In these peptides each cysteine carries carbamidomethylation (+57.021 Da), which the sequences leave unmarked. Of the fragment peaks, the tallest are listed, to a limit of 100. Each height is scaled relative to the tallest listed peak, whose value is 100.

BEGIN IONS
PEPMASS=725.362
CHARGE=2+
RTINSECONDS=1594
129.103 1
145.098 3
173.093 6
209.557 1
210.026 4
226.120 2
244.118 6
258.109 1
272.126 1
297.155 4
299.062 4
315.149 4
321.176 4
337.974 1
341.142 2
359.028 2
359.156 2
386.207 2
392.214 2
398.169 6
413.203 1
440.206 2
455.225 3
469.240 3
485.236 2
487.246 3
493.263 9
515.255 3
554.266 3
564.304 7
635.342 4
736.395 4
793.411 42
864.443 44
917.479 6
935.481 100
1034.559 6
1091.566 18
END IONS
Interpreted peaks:
m/z 321.176: y3 +SSK
m/z 392.214: y4 +A
m/z 493.263: y5 +T
m/z 564.304: y6 +A
m/z 635.342: y7 +A
m/z 736.395: y8 +T
m/z 793.411: y9 +G
m/z 864.443: y10 +A
m/z 935.481: y11 +A
m/z 1034.559: y12 +V
m/z 1091.566: y13 +G
m/z 173.093: b2 +TA
m/z 359.156: b4 +AD
m/z 515.255: b6 +GV
m/z 129.103: y1-H2O
m/z 917.479: y11-H2O
m/z 226.120: b3-H2O
m/z 341.142: b4-H2O
m/z 398.169: b5-H2O
m/z 145.098: a2
m/z 258.109: int(AAD)
m/z 272.126: int(DGV)
Rank 1: TAADGVAAGTAATASSK
ID confidence: 99%
PTMs: none; Chemical formula: C58H100N18O25; Calculated mass: 1448.7107 Da; Bonds covered: 12 of 16; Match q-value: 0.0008; Organism: Chlamydomonas reinhardtii; Measured neutral mass: 1448.709 Da; Cleavage: one end was not made by the enzyme

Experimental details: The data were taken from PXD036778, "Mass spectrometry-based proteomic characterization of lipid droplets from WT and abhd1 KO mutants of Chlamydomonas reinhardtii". Sampled organism(s): Chlamydomonas reinhardtii. Conditions of this sample: material: isolated lipid droplets; treatment: nitrogen starvation; genotype: wild type. Digestion of the proteins employed trypsin. Instrument = Q Exactive HF.